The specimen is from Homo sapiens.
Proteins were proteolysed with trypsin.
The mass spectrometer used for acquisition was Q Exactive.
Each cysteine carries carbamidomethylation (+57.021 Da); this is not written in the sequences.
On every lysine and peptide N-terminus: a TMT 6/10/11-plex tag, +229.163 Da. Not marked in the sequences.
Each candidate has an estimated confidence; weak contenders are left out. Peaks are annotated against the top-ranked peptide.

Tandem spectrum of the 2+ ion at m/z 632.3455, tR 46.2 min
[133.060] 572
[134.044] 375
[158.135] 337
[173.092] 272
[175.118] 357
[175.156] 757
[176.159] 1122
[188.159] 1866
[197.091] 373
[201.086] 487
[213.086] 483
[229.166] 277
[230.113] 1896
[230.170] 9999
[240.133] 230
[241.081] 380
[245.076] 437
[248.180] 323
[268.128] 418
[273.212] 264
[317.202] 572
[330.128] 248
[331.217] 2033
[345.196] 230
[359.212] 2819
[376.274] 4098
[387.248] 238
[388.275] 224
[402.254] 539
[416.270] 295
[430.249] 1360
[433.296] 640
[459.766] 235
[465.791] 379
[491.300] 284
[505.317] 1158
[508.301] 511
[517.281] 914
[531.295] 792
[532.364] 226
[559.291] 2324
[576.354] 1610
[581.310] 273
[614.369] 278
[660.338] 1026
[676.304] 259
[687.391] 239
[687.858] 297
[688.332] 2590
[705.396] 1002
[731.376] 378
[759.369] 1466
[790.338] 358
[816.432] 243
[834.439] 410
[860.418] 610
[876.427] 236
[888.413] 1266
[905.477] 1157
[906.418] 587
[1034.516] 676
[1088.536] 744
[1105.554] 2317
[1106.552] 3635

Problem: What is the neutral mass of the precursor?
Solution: 1262.676 Da = 2 × (m/z − 1.00728).

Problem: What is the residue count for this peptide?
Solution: It has 7 residues.

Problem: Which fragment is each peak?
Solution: 230.17 is intact tag; 330.13 is internal AEE; 331.22 is a1+; 359.21 is b1+; 376.27 is y1+; 402.25 is a2+; 430.25 is b2+; 505.32 is y2+; 531.30 is a3+; 559.29 is b3+; 576.35 is y3+; 660.34 is a4+; 687.39 is y4-H2O+; 688.33 is b4+; 705.40 is y4+; 731.38 is a5+; 759.37 is b5+; 816.43 is y5-H2O+; 834.44 is y5+; 860.42 is a6+; 888.41 is b6+; 905.48 is y6+

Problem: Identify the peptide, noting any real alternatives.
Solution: EAEEAEK
How sure: 0.99